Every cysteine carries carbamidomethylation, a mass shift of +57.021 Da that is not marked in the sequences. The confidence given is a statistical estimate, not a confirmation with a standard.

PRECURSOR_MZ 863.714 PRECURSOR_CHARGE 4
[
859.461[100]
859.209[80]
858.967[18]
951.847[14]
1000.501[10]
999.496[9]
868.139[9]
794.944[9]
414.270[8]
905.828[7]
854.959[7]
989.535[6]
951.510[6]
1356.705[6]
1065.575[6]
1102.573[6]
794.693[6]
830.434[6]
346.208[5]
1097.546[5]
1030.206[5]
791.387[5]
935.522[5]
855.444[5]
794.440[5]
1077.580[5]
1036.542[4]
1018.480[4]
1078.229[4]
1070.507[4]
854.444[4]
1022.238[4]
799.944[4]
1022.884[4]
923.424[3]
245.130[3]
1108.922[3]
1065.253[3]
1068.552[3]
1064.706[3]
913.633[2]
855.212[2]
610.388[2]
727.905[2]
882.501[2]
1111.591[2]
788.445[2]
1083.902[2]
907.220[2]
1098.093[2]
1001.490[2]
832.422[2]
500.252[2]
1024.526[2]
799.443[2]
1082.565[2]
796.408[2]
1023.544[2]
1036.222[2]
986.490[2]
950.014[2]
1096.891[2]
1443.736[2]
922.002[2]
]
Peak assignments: {"346.208": "y4", "830.434": "y22^3", "868.139": "y23^3", "905.828": "y24^3", "951.510": "y25^3", "1022.238": "y27^3", "1065.253": "y28^3", "854.444": "y15-NH3^2", "832.422": "b7-NH3", "1082.565": "b9-NH3", "854.959": "b15-H2O^2", "855.444": "b15-NH3^2", "858.967": "p-H2O^4", "859.209": "p-NH3^4", "859.461": "p-NH3^4+i", "951.847": "y25^3+i"}
Suggested sequence: QEEVLHILHGLGWTLRDYVRGYILQDAAGK at M+1 (prob. 60%)
Precursor neutral mass: 3450.827 Da (M+1 peak)

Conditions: The sample originates from Homo sapiens. Sample conditions: strain: U2OS; treatment: untreated; time: 0 h; extract: His10-SUMO-2 conjugate purification (denaturing). The sample was digested using trypsin. Precursors were fragmented using HCD.